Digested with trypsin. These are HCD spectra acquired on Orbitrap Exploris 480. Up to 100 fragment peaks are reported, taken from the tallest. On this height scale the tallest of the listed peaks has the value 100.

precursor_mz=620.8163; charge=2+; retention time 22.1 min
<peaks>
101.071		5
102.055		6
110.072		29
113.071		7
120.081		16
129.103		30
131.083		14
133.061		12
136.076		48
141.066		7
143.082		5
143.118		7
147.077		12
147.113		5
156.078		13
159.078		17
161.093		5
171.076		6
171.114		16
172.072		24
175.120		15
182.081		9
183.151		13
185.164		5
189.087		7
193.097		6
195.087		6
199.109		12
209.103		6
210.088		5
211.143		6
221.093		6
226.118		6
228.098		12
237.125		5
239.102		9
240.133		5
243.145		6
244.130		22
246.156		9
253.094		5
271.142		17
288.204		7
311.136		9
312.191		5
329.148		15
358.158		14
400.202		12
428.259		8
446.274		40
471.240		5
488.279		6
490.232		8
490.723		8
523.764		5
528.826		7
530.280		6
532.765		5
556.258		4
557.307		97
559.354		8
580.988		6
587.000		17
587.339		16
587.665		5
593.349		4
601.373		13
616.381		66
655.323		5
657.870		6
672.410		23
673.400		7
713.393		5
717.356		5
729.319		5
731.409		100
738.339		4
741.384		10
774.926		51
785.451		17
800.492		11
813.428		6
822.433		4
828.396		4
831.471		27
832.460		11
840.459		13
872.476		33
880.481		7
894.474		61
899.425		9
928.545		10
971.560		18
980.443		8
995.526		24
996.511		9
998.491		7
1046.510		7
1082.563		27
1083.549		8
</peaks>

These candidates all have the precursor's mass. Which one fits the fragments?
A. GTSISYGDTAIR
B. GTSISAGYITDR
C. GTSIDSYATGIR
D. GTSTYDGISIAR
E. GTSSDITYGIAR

Choice D, GTSTYDGISIAR.

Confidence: firm
Explained peaks:
m/z 175.12: y1
m/z 246.16: y2
m/z 446.27: y4
m/z 559.35: y5
m/z 616.38: y6
m/z 731.41: y7
m/z 894.47: y8
m/z 995.53: y9
m/z 1082.56: y10
m/z 159.08: b2
m/z 428.26: y4-H2O
m/z 713.39: y7-H2O
m/z 141.07: b2-H2O
m/z 228.10: b3-H2O
m/z 329.15: b4-H2O
m/z 131.08: a2
m/z 136.08: imm(Y)